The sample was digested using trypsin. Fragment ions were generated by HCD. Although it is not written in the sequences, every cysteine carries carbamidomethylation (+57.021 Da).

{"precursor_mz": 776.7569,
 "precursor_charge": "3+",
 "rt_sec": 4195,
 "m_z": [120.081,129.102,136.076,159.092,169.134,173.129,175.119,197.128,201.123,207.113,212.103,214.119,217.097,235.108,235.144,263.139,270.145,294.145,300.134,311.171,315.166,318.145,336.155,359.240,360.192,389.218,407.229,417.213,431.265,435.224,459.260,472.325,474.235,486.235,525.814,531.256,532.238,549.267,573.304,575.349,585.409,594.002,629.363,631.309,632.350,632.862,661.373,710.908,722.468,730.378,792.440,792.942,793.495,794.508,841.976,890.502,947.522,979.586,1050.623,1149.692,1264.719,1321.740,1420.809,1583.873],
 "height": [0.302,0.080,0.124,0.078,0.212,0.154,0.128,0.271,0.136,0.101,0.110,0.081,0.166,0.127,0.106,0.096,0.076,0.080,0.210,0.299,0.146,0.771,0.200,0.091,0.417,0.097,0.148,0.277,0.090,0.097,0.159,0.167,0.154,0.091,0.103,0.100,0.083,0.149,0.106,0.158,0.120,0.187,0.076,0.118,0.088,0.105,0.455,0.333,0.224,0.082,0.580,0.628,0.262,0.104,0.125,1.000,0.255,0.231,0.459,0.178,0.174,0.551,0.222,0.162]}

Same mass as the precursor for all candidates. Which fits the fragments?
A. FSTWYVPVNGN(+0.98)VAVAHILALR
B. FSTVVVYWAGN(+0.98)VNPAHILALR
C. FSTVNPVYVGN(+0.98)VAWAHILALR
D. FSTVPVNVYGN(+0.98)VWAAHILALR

C. The matched b and y ions number 8 for A, 10 for B, 25 for C and 20 for D.

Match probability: 99%
Labelled peaks: 175.119 -> y1; 359.240 -> y3; 472.325 -> y4; 585.409 -> y5; 722.468 -> y6; 979.586 -> y8; 1050.623 -> y9; 525.814 -> y9(2+); 1149.692 -> y10; 575.349 -> y10(2+); 1264.719 -> y11; 632.862 -> y11(2+); 1321.740 -> y12; 661.373 -> y12(2+); 1420.809 -> y13; 710.908 -> y13(2+); 1583.873 -> y14; 792.440 -> y14(2+); 841.976 -> y15(2+); 890.502 -> y16(2+); 947.522 -> y17(2+); 235.108 -> b2; 336.155 -> b3; 435.224 -> b4; 549.267 -> b5; 217.097 -> b2-H2O; 318.145 -> b3-H2O; 417.213 -> b4-H2O; 531.256 -> b5-H2O; 532.238 -> b5-NH3; 207.113 -> a2; 407.229 -> a4; 169.134 -> int PV-CO; 173.129 -> int TV-CO; 197.128 -> int PV; 201.123 -> int TV; 212.103 -> int NP; 214.119 -> int VN; 235.144 -> int VY-CO; 263.139 -> int VY; 311.171 -> int VNP; 315.166 -> int TVN; 360.192 -> int PVY; 459.260 -> int PVYV; 474.235 -> int NPVY; 631.309 -> int PVYVGN(+0.98); 120.081 -> imm(F); 136.076 -> imm(Y); 159.092 -> imm(W); 792.942 -> y14(2+) iso1